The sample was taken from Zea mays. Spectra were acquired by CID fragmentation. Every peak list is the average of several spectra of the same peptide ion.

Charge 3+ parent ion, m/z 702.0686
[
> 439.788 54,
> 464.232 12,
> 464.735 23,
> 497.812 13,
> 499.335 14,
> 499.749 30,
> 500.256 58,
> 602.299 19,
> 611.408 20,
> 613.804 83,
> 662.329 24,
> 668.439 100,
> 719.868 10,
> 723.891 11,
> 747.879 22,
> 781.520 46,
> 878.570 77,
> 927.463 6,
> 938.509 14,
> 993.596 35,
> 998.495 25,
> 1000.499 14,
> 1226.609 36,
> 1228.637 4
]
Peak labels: 439.788: y8^2, 464.232: b8^2, 499.749: b9^2, 602.299: b5, 611.408: y5, 613.804: b11^2, 662.329: b12^2, 668.439: y6, 781.520: y7, 878.570: y8, 927.463: b8, 938.509: b17^2, 993.596: y9, 998.495: b9, 1226.609: b11
Best hit: VDHLHPDLAIDPLGILRPL (very high)
Molecular formula: C97H158N26O26; Bond coverage: 9 of 18; Residues the ladder does not order: V1-H5, P6-L8, I15-R17, P18-L19